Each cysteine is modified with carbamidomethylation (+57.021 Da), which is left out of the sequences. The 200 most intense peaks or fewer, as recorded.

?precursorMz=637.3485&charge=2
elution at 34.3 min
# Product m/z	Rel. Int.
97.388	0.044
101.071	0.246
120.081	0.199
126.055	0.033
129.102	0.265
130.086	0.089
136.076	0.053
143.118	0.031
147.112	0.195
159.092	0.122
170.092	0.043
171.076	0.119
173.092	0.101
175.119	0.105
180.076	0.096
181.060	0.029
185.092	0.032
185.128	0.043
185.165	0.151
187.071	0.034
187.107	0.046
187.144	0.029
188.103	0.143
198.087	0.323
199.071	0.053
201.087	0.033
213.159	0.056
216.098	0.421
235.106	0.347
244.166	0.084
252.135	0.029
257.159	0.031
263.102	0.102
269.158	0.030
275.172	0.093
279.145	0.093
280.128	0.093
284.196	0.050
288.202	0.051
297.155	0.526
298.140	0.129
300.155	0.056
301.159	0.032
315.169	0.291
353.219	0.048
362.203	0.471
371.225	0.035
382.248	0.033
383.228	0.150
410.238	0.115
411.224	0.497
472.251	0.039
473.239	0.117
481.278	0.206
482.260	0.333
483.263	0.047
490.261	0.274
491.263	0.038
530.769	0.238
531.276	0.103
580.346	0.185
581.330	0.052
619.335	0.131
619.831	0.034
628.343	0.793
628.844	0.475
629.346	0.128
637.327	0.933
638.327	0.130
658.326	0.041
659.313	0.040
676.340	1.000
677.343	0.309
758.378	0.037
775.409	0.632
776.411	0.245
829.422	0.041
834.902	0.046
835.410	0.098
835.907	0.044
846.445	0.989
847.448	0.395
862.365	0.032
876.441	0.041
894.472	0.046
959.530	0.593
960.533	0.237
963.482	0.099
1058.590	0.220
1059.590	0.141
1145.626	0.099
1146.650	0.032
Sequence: QSVLAVWQSQK - 99%
Calculated monoisotopic mass: 1272.6826 Da | Precursor error: -0.1 ppm | Matched intensity: 75% | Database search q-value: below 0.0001 | Order not fixed by the main ion series: none
Assigned peaks: y1 +K 147.112, y2 +Q 275.172, y3 +S 362.203, y4 +Q 490.261, y5 +W 676.340, y6 +V 775.409, y7 +A 846.445, y8 +L 959.530, y9 +V 1058.590, y10 +S 1145.626, b2 +QS 216.098, b3 +V 315.169, y1-18 129.102, y1-17 130.086, y2-18 257.159, y4-18 472.251, y4-17 473.239, y5-18 658.326, y5-17 659.313, y6-17 758.378, y7-17 829.422, b2-18 198.087, b2-17 199.071, b3-18 297.155, b3-17 298.140, b4-18 410.238, b4-17 411.224, b5-18 481.278, b5-17 482.260, b6-18 580.346, b6-17 581.330, a1 101.071, a2 188.103, precursor-18^2 628.343, int. LA 185.128, int. VL-28 185.165, int. SV 187.107, int. VL 213.159, int. VLA 284.196, int. SVLA 371.225, immonium W 159.092, b5-17 isotope 483.263, y4 isotope 491.263, precursor-18^2 isotope 628.844, precursor-18^2 2nd isotope 629.346, y5 isotope 677.343, y6 isotope 776.411, y7 isotope 847.448, y8 isotope 960.533, y9 isotope 1059.590

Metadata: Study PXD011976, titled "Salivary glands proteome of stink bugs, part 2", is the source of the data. The sample analysed here came from Nezara viridula. Sample details: material: salivary glands; sex and stage: mature female; extract: soluble protein extract, trypsin digest. Digestion of the proteins employed trypsin. Data were collected on Q Exactive Plus.